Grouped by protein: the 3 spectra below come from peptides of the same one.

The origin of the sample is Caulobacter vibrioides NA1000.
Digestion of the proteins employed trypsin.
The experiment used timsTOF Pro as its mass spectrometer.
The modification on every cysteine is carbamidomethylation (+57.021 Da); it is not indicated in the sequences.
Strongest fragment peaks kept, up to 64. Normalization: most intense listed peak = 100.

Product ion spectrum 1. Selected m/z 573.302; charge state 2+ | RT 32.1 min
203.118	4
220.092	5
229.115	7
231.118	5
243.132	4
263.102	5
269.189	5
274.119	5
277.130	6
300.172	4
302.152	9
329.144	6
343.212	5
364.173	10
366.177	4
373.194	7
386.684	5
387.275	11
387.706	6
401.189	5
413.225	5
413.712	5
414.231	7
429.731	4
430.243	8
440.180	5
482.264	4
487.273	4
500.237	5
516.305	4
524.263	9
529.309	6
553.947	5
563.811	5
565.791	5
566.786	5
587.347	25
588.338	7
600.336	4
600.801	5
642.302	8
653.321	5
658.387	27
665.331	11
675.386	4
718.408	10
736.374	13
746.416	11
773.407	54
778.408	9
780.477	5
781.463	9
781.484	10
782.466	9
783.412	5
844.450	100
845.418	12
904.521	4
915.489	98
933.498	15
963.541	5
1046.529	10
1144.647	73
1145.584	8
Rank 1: VMAADAAELVR [confident]
Annotation:
203.118	4	a2
220.092	5	?
229.115	7	?
231.118	5	b2
243.132	4	int. EL
263.102	5	?
269.189	5	?
274.119	5	int. MAA
277.130	6	?
300.172	4	?
302.152	9	b3
329.144	6	int. AADA
343.212	5	?
364.173	10	?
366.177	4	?
373.194	7	b4
386.684	5	?
387.275	11	y3
387.706	6	?
401.189	5	?
413.225	5	?
413.712	5	?
414.231	7	?
429.731	4	?
430.243	8	?
440.180	5	?
482.264	4	?
487.273	4	?
500.237	5	?
516.305	4	y4
524.263	9	?
529.309	6	?
553.947	5	?
563.811	5	?
565.791	5	?
566.786	5	?
587.347	25	y5
588.338	7	?
600.336	4	?
600.801	5	?
642.302	8	?
653.321	5	?
658.387	27	y6
665.331	11	?
675.386	4	?
718.408	10	?
736.374	13	?
746.416	11	?
773.407	54	y7
778.408	9	?
780.477	5	?
781.463	9	?
781.484	10	?
782.466	9	?
783.412	5	?
844.450	100	y8
845.418	12	?
904.521	4	?
915.489	98	y9
933.498	15	?
963.541	5	?
1046.529	10	y10
1144.647	73	?
1145.584	8	?

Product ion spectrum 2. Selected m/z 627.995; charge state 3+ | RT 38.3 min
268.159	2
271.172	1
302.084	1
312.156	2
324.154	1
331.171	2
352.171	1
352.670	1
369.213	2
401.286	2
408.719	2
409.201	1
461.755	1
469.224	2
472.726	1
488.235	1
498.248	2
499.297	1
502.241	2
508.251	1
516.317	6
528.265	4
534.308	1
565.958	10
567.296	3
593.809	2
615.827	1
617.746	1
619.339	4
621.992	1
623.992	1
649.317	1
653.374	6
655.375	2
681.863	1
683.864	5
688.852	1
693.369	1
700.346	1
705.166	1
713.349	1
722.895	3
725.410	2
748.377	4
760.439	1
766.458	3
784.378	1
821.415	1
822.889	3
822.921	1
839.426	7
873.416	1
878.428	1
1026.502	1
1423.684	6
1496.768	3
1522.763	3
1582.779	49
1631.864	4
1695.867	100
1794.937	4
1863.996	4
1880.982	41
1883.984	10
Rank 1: SVLSEEEREVAHDILR [confident]
Annotation:
268.159	2	?
271.172	1	y2-NH3
302.084	1	?
312.156	2	?
324.154	1	?
331.171	2	?
352.171	1	?
352.670	1	?
369.213	2	b4-H2O
401.286	2	y3
408.719	2	?
409.201	1	?
461.755	1	?
469.224	2	?
472.726	1	?
488.235	1	?
498.248	2	b5-H2O
499.297	1	y4-NH3
502.241	2	?
508.251	1	?
516.317	6	y4
528.265	4	y13³⁺
534.308	1	?
565.958	10	y14³⁺
567.296	3	?
593.809	2	?
615.827	1	?
617.746	1	?
619.339	4	y10²⁺
621.992	1	prec-H2O³⁺
623.992	1	?
649.317	1	?
653.374	6	y5
655.375	2	?
681.863	1	?
683.864	5	y11²⁺
688.852	1	?
693.369	1	?
700.346	1	?
705.166	1	?
713.349	1	?
722.895	3	?
725.410	2	?
748.377	4	y12²⁺
760.439	1	?
766.458	3	?
784.378	1	?
821.415	1	?
822.889	3	?
822.921	1	?
839.426	7	y14-H2O²⁺
873.416	1	?
878.428	1	?
1026.502	1	?
1423.684	6	?
1496.768	3	?
1522.763	3	?
1582.779	49	y13
1631.864	4	?
1695.867	100	y14
1794.937	4	y15
1863.996	4	?
1880.982	41	?
1883.984	10	?

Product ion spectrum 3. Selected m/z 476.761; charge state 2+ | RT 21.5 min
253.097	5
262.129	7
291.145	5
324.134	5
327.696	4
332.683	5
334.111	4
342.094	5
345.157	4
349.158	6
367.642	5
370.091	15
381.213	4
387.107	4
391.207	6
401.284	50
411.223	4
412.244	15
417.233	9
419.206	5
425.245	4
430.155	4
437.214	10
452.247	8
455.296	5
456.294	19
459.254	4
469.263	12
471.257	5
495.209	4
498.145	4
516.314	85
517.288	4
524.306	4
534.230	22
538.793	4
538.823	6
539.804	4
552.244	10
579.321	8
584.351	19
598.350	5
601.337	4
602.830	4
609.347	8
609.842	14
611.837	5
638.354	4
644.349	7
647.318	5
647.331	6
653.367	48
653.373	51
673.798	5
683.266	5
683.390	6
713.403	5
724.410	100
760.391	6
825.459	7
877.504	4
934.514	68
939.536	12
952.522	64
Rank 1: EVAHDILR [probable]
Annotation:
253.097	5	?
262.129	7	?
291.145	5	?
324.134	5	?
327.696	4	?
332.683	5	?
334.111	4	?
342.094	5	?
345.157	4	?
349.158	6	?
367.642	5	?
370.091	15	?
381.213	4	?
387.107	4	?
391.207	6	?
401.284	50	y3
411.223	4	?
412.244	15	y7²⁺
417.233	9	?
419.206	5	b4-H2O
425.245	4	?
430.155	4	?
437.214	10	b4
452.247	8	?
455.296	5	?
456.294	19	?
459.254	4	?
469.263	12	?
471.257	5	?
495.209	4	?
498.145	4	?
516.314	85	y4
517.288	4	?
524.306	4	?
534.230	22	b5-H2O
538.793	4	?
538.823	6	?
539.804	4	?
552.244	10	b5
579.321	8	?
584.351	19	?
598.350	5	?
601.337	4	?
602.830	4	?
609.347	8	?
609.842	14	?
611.837	5	?
638.354	4	?
644.349	7	?
647.318	5	b6-H2O
647.331	6	?
653.367	48	?
653.373	51	y5
673.798	5	?
683.266	5	?
683.390	6	?
713.403	5	?
724.410	100	y6
760.391	6	?
825.459	7	?
877.504	4	?
934.514	68	?
939.536	12	?
952.522	64	prec

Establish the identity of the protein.
DUF2336 domain-containing protein (CCNA_02408, A0A0H3CC06).

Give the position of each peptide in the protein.
SVLSEEEREVAHDILR (39-54), EVAHDILR (47-54), VMAADAAELVR (55-65).

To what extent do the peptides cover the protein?
27/377 residues (7%).